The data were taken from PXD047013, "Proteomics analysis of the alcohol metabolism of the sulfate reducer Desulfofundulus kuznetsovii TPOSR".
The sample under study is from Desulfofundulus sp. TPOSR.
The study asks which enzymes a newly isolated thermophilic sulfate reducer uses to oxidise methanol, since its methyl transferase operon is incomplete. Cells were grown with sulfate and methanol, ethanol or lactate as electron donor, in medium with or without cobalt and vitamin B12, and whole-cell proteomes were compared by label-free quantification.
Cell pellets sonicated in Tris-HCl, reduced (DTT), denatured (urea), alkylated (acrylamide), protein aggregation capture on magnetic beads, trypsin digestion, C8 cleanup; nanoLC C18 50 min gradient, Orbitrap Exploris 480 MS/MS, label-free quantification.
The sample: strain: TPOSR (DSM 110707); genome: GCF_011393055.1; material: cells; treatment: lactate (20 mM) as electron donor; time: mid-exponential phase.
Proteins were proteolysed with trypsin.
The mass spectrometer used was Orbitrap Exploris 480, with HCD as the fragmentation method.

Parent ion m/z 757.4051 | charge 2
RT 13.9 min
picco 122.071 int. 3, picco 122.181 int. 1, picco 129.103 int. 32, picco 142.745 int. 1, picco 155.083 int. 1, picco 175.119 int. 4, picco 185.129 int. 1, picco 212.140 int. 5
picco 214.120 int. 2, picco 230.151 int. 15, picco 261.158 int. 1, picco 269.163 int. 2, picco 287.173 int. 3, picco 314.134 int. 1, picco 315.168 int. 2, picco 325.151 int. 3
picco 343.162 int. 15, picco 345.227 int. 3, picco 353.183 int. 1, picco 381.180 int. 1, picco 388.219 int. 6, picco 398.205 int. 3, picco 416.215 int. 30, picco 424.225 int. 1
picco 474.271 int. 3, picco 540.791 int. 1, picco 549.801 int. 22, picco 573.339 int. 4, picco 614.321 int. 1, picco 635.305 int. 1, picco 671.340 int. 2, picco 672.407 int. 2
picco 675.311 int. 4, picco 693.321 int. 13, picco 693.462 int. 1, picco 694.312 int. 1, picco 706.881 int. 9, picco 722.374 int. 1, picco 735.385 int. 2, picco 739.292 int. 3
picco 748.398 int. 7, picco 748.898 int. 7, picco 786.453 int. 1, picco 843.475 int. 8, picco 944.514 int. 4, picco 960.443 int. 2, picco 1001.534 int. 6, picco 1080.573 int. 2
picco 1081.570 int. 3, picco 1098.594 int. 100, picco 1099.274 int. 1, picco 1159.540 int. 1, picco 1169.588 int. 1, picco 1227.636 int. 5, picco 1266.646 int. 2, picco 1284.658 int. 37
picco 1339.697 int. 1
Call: TKGEPGTGNVVEAVR
ID confidence: 99%
PTMs: none | Formula: C63H108N20O23 | Theoretical neutral mass: 1512.7896 Da | Error: +4.0 ppm | Cleavages seen: 13 of 14 | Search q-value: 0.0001 | Measured neutral mass: 1512.796 Da
Fragment matches:
1098.594,y11
1284.658,y13
416.215,b4
549.801,y11 2+
230.151,b2
706.881,y14 2+
843.475,y8
748.898,p-NH3 2+
748.398,p-H2O 2+
1001.534,y10
388.219,a4
212.140,b2-H2O
1227.636,y12
175.119,y1
573.339,y5
944.514,y9
398.205,b4-H2O
474.271,y4
345.227,y3
287.173,b3
1081.570,y11-NH3
269.163,b3-H2O
315.168,int. KGE
1080.573,y11-H2O
1266.646,y13-H2O
214.120,int. NV
672.407,y6
671.340,b7
786.453,y7
614.321,y12 2+
1169.588,b12
540.791,y11-H2O 2+
155.083,int. PG
1339.697,b14